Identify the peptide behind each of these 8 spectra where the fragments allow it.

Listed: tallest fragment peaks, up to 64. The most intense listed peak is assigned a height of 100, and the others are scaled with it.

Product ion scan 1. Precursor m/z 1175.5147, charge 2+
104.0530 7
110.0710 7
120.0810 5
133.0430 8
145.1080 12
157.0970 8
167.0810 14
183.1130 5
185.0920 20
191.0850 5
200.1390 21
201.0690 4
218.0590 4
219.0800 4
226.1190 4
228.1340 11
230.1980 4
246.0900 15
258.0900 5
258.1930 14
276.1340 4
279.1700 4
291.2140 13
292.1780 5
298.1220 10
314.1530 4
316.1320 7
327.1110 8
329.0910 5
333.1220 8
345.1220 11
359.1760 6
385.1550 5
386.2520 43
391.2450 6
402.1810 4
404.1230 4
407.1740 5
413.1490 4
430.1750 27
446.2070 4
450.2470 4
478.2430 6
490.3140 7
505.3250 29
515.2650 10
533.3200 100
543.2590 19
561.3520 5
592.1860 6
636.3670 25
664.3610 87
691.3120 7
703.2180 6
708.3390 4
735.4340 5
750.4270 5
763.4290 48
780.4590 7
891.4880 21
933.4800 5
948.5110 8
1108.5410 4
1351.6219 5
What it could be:
- [iTRAQ4plex]-LQFMVQGC[Carbamidomethyl]ENMC[Carbamidomethyl]PSMNLF [0.99]
Molecular formula: C97[13C]3H156N25[15N]O29S5; Monoisotopic mass: 2349.0206 Da; Organism: Mus musculus; Peptide ends: one end was not made by the enzyme
Labelled peaks:
533.32 → b3+
664.36 → b4+
763.43 → b5+
386.25 → b2+
505.33 → a3+
430.18 → int. PSMN
636.37 → a4+
200.14 → int. VQ-CO
891.49 → b6+
185.09 → int. PS
543.26 → int. PSMNL
246.09 → int. NM
167.08 → int. PS-H2O
258.19 → b1+
145.11 → tag ion
228.13 → int. VQ
345.12 → int. C[Carbamidomethyl]PS
298.12 → int. PSM-H2O
133.04 → Imm-C(cam)
327.11 → int. C[Carbamidomethyl]PS-H2O
157.10 → int. PS-CO
948.51 → b7+
333.12 → int. SMN
691.31 → y6-NH3+
316.13 → int. PSM
104.05 → Imm-M
359.18 → int. MVQ
735.43 → a5+
120.08 → Imm-F
191.09 → int. SM-CO
1351.62 → b10+
258.09 → int. C[Carbamidomethyl]P
407.17 → int. QFM
230.20 → a1+
219.08 → int. SM
708.34 → y6+
1108.54 → b8+
276.13 → int. QF
446.21 → int. SMNL
404.12 → int. C[Carbamidomethyl]EN
201.07 → int. SM-H2O
218.06 → int. GC[Carbamidomethyl]
279.17 → y2+

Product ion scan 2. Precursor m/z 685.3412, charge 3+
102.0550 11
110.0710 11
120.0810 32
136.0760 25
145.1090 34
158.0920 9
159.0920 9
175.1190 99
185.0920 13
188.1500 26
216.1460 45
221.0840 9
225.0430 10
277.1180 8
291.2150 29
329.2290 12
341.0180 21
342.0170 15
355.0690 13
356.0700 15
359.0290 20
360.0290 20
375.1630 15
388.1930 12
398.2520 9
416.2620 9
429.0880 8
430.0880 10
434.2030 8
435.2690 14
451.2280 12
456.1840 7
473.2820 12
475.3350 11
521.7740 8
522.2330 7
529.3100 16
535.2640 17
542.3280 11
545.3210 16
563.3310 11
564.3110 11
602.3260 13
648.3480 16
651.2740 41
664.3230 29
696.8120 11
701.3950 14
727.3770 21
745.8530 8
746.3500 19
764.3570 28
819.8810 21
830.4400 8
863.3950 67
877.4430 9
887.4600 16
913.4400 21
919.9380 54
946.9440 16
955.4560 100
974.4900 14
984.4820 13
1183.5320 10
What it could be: none found

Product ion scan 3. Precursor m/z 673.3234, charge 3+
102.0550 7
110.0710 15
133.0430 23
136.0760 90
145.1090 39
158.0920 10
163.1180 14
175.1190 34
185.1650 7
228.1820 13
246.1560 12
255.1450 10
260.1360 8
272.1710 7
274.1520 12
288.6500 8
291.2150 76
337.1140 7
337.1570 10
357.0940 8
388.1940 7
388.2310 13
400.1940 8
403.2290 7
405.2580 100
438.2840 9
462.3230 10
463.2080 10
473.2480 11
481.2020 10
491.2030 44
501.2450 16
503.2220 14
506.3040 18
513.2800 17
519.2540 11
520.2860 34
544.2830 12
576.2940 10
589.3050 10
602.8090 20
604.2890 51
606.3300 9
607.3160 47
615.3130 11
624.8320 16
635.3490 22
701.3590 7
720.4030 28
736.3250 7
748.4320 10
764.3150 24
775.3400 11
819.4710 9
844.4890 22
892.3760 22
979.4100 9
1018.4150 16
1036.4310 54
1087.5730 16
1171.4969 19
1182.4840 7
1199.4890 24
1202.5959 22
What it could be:
- [iTRAQ4plex]-EGC[Carbamidomethyl]IC[Carbamidomethyl]QSGYVLSN[Deamidated]NK[iTRAQ4plex] [0.99]
Molecular formula: C78[13C]6H136N22[15N]2O29S2; Monoisotopic mass: 2016.9488 Da
Labelled peaks:
405.26 → y2+
136.08 → Imm-Y
291.22 → y1+
1036.43 → b8+
604.29 → b4+
607.32 → y4+
491.20 → b3+
145.11 → tag ion
520.29 → y3+
720.40 → y5+
764.32 → b5+
1199.49 → b9+
133.04 → Imm-C(cam)
892.38 → b6+
1171.50 → a9+
1018.42 → b8-H2O+
388.23 → y2-NH3+
246.16 → a1+
274.15 → b1+
576.29 → a4+
463.21 → a3+
589.31 → y4-H2O+
979.41 → b7+
819.47 → y6+
102.06 → Imm-E
736.33 → a5+

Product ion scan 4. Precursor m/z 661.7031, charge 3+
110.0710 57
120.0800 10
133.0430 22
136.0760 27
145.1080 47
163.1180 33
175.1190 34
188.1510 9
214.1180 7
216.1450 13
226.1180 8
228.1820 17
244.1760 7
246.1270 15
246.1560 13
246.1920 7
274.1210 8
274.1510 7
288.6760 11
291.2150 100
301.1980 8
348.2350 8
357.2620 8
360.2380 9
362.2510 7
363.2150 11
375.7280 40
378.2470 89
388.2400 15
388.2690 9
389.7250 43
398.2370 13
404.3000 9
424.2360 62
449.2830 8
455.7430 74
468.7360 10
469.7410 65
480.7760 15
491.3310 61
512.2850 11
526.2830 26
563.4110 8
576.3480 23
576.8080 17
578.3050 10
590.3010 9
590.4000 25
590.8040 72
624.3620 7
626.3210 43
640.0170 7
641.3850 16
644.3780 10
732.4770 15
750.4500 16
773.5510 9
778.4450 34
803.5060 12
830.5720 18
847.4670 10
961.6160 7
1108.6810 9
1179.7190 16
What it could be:
- [iTRAQ4plex]-SRPVGHC[Carbamidomethyl]LEAAAVLSK[iTRAQ4plex] [0.99]
Molecular formula: C80[13C]6H147N25[15N]2O24S; Monoisotopic mass: 1982.0975 Da; Organism: Mus musculus; Peptide ends: one end was not made by the enzyme
Labelled peaks:
291.22 → y1+
378.25 → y2+
590.80 → b9++
469.74 → b7++
491.33 → y3+
110.07 → Imm-H
145.11 → tag ion
626.32 → b10++
389.73 → b6++
778.45 → b6+
526.28 → b8++
590.40 → y4+
133.04 → Imm-C(cam)
641.39 → b5+
750.45 → a6+
388.24 → b2+
732.48 → y6+
246.13 → int. C[Carbamidomethyl]L-CO
803.51 → y7+
360.24 → y2-H2O+
274.12 → int. C[Carbamidomethyl]L
214.12 → int. AAA
624.36 → b5-NH3+

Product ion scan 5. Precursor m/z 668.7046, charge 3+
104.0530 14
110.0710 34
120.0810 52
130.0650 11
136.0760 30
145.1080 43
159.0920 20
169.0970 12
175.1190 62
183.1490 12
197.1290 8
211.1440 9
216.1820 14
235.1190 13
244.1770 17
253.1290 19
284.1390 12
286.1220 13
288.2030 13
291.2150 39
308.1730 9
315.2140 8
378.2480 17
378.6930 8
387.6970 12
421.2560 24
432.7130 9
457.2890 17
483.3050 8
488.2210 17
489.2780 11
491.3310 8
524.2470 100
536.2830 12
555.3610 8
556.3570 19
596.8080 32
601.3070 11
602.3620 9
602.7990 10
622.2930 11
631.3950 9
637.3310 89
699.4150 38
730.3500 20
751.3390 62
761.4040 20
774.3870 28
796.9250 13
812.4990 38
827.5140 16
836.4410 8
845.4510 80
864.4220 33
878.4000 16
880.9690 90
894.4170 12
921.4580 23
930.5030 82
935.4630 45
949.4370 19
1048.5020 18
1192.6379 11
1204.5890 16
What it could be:
- [iTRAQ4plex]-VAPAPAGVFTDIPISNIR with a sodium ion in place of a proton (+21.982 Da); the site is not settled [0.90]
Organism: Mus musculus
Labelled peaks:
880.97 → y17++
845.45 → y16++
175.12 → y1+
120.08 → Imm-F
145.11 → tag ion
812.50 → y7+
699.42 → y6+
761.40 → y14++
244.18 → b1+
216.18 → a1+
796.93 → y15++
288.20 → y2+
489.28 → y4+
602.36 → y5+
836.44 → y16-H2O++
315.21 → b2+
483.31 → b4+

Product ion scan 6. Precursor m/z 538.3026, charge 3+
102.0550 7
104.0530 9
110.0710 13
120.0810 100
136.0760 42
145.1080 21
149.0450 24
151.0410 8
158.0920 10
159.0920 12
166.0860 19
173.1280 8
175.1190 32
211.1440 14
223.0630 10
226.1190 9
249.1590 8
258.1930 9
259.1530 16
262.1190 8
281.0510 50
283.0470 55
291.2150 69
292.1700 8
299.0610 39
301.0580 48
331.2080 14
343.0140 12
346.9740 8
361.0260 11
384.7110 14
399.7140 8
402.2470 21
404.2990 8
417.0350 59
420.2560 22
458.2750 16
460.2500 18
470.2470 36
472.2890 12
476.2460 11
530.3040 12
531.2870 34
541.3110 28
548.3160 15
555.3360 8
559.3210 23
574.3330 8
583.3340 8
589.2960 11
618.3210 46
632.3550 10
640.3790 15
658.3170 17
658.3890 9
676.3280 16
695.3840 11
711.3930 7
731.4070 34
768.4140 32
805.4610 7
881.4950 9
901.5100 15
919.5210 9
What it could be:
- [iTRAQ4plex]-NPNLQGLLSAEGVR via the M+1 peak [0.99]
Molecular formula: C66[13C]3H118N21[15N]O22; Monoisotopic mass: 1610.8862 Da; Organism: Mus musculus
Labelled peaks:
618.32 → y6+
470.25 → b3+
531.29 → y5+
731.41 → y7+
175.12 → y1+
768.41 → b6+
145.11 → tag ion
460.25 → y4+
259.15 → b1+
901.51 → y9+
331.21 → y3+
158.09 → y1-NH3+
881.50 → b7+
555.34 → a4+
583.33 → b4+
102.06 → Imm-E
711.39 → b5+

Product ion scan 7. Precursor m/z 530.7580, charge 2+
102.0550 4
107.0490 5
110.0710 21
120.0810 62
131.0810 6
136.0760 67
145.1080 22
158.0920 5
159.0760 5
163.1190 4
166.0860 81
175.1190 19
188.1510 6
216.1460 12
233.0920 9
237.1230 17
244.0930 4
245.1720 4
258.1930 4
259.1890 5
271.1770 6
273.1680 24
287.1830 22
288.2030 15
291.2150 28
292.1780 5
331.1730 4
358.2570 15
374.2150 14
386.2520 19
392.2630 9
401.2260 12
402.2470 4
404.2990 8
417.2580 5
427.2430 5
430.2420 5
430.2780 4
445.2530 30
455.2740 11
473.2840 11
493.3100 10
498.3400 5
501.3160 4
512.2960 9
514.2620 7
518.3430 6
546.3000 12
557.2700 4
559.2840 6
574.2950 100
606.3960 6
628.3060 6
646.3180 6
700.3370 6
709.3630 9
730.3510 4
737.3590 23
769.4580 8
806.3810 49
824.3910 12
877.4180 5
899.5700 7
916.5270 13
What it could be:
- [iTRAQ4plex]-QTAEYSAF [0.99]
Molecular formula: C45[13C]3H69N10[15N]O16; Monoisotopic mass: 1059.4995 Da; Organism: Mus musculus; Peptide ends: one end was not made by the enzyme
Labelled peaks:
574.30 → b4+
166.09 → y1+
136.08 → Imm-Y
120.08 → Imm-F
806.38 → b6-H2O+
445.25 → b3+
273.17 → b1+
737.36 → b5+
145.11 → tag ion
237.12 → y2+
374.22 → b2+
546.30 → a4+
824.39 → b6+
709.36 → a5+
131.08 → int. SA-CO
417.26 → a3+
159.08 → int. SA
427.24 → b3-H2O+
877.42 → b7-H2O+
557.27 → b4-NH3+
245.17 → a1+
102.06 → Imm-E

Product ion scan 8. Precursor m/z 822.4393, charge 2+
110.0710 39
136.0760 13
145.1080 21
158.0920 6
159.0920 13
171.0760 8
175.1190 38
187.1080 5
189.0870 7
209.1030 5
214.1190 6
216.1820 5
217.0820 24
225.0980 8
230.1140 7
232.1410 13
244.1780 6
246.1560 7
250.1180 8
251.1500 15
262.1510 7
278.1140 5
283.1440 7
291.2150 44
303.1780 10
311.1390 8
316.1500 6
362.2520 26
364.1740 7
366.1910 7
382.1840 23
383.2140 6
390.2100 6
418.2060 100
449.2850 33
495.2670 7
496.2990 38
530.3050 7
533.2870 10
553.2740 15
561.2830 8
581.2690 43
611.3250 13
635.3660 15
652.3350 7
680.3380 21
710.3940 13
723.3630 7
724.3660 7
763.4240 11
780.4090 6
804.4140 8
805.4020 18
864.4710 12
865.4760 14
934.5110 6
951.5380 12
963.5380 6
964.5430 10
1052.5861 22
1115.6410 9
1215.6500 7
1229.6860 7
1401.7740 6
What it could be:
- [iTRAQ4plex]-SADYVVTGAWSAK[iTRAQ4plex] via the M+1 peak [0.99]
Molecular formula: C69[13C]6H115N17[15N]2O22; Monoisotopic mass: 1641.8606 Da; Organism: Mus musculus
Labelled peaks:
418.21 → b3+
291.22 → y1+
581.27 → b4+
449.29 → y3+
362.25 → y2+
145.11 → tag ion
680.34 → b5+
635.37 → y4+
553.27 → a4+
865.48 → y7+ iso1
232.14 → b1+
159.09 → Imm-W
136.08 → Imm-Y
864.47 → y7+
763.42 → y6+
964.54 → y8+ iso1
303.18 → b2+
230.11 → int. TGA
963.54 → y8+
390.21 → a3+

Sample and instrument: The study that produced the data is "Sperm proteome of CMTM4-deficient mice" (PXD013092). Sample source (organism): Mus musculus. The sample: material: sperm; itraq mix: Cmtm4 knockout and wild type. Protease used: trypsin. Measured on Q Exactive.